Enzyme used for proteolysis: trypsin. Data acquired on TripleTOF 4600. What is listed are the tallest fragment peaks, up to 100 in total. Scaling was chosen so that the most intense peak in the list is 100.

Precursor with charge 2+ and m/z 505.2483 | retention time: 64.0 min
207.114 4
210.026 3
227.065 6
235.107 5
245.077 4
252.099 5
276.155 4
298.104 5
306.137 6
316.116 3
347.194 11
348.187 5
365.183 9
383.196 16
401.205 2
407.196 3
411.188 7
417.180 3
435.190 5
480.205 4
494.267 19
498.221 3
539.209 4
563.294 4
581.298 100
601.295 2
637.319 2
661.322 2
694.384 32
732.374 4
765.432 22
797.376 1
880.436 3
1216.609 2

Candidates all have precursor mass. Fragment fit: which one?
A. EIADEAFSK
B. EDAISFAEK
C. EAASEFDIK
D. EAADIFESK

Candidate B: EDAISFAEK.

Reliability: 99%
Matched peaks: internal-SF-CO (207.114), b2-H2O (227.065), internal-SF (235.107), b2 (245.077), y2 (276.155), b3-H2O (298.104), b3 (316.116), y3 (347.194), b4-H2O (411.188), internal-SFAE (435.190), y4 (494.267), b5-H2O (498.221), y5-H2O (563.294), y5 (581.298), y6 (694.384), y7 (765.432), y8 (880.436)